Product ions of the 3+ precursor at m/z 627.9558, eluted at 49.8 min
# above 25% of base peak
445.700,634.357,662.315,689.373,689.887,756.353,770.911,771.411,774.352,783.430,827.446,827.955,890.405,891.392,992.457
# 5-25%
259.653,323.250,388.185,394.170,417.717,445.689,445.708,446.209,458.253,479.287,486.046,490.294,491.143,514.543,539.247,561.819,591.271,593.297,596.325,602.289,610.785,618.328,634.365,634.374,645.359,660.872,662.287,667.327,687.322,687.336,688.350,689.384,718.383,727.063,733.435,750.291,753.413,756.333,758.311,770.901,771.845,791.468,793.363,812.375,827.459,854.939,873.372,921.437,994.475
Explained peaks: 890.41 y(8), 756.35 b(7)-18, 774.35 b(7), 662.32 y(6), 992.46 b(9), 591.27 y(5), 921.44 b(8), 687.32 b(6), 793.36 y(7), 446.21 y(8)^2+ 13C, 445.71 y(8)^2+, 610.79 b(11)^2+, 873.37 y(8)-17
Putative peptide: SHFLMASFAPMATAEDR 0.90
Mods: none; Chemical formula: C82H124N22O25S2; Monoisotopic mass: 1880.8549 Da; Precursor error: -5.0 ppm; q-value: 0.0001; Organism: Candidatus Lokiarchaeum; Measured neutral mass: 1880.846 Da

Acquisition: Species sampled: Candidatus Lokiarchaeum ossiferum. Digestion was done with trypsin. Acquisition was done on timsTOF HT.